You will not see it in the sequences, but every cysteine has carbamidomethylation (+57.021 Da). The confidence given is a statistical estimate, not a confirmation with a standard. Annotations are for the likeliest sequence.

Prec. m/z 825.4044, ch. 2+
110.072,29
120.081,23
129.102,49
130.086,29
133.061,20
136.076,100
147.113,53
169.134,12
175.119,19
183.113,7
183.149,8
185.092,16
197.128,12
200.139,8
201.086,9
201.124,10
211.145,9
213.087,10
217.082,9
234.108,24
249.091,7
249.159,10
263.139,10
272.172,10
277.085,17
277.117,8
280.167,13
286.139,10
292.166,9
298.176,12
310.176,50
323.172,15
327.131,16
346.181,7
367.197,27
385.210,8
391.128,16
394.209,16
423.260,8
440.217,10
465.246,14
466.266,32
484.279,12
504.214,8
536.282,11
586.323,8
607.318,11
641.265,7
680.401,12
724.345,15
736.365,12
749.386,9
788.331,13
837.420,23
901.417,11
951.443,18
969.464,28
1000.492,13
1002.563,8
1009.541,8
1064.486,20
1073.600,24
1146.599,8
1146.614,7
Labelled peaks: y1 +K 147.113 | y2 +Y 310.176 | y3 +L 423.260 | y4 +Y 586.323 | y5 +Y 749.386 | y7 +FL 1009.541 | y8 +H 1146.599 | b2 +M[+15.9949]E 277.085 | b3 +N 391.128 | b4 +I 504.214 | b5 +H 641.265 | b7 +FL 901.417 | b8 +Y 1064.486 | y1-H2O 129.102 | y1-NH3 130.086 | y2-H2O 292.166 | b2-CH4SO 213.087 | b3-CH4SO 327.131 | b4-CH4SO 440.217 | b6-CH4SO 724.345 | b7-CH4SO 837.420 | b8-CH4SO 1000.492 | a2 249.091 | immonium H 110.072 | immonium F 120.081 | immonium Y 136.076
Candidates, best first:
#1 M[+15.9949]ENIHFLYYLYK - 99%
Modified residues: oxidation on M1
Monoisotopic mass: 1648.7960 Da
Share of listed intensity explained: 52%
Backbone bonds with an ion: 9 of 11
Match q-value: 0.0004

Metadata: Species in the dataset: Spodoptera frugiperda and Trichoplusia ni. Sample conditions: strain: Sf21; material: cells; extract: tryptic peptides, high pH reversed-phase prefractionated; method: MaxQuant Andromeda peak list, HCD FTMS. The protease here was trypsin. Processing: isotope clusters collapsed and converted to charge 1; other peaks left as measured.